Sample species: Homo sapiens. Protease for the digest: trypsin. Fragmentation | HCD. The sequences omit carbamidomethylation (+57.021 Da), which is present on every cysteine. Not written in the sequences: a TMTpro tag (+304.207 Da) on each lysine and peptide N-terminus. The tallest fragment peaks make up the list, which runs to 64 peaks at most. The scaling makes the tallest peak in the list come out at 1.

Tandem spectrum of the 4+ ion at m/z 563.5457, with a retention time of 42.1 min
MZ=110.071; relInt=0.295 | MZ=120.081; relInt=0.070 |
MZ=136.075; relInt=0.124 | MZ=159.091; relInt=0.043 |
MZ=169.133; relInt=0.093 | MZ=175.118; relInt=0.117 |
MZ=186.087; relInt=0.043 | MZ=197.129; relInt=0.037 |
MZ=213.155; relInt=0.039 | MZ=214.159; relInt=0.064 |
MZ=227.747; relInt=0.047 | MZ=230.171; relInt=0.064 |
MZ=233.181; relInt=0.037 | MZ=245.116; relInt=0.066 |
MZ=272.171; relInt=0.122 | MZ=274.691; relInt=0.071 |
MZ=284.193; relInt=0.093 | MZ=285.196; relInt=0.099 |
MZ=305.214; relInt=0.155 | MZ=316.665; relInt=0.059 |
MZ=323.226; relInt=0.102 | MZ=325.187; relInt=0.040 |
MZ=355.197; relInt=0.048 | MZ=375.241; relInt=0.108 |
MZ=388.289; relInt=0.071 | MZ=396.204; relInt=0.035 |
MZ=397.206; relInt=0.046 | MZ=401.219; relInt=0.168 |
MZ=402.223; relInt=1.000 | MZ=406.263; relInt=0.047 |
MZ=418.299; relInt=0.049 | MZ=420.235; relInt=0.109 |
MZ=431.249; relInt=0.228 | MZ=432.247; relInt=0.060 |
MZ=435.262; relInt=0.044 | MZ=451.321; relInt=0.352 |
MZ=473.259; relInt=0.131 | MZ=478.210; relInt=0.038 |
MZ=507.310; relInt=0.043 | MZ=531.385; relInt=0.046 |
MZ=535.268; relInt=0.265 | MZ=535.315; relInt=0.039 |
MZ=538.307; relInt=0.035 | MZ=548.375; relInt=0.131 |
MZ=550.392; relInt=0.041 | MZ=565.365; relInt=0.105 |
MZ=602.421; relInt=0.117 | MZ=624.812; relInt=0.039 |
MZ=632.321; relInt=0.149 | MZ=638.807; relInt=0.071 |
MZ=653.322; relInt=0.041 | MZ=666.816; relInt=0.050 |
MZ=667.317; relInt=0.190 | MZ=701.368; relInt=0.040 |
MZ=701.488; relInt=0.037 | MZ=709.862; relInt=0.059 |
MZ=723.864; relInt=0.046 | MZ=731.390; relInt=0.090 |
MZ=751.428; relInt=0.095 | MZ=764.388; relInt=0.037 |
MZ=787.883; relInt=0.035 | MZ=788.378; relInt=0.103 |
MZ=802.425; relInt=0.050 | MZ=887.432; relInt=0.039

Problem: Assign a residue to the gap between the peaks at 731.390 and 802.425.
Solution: A difference of 71.035 is observed; it matches alanine (A), residue mass 71.037.

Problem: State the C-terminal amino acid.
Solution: Lysine, written K.

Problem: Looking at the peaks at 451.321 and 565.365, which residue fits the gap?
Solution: The peaks are 114.044 apart, matching asparagine (N) with residue mass 114.043.

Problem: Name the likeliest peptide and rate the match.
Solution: DDPVANMEPVQGENK
Confidence: firm
Runners-up: nothing close

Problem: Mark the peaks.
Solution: 451.321 y1+, 535.268 b2+, 305.214 intact tag, 632.321 b3+, 565.365 y2+, 751.428 y4+, 731.390 b4+, 802.425 b5+, 325.187 int. PVQ, 538.307 y7++

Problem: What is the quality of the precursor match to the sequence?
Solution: Expected m/z 563.5435; deviation +4.0 ppm.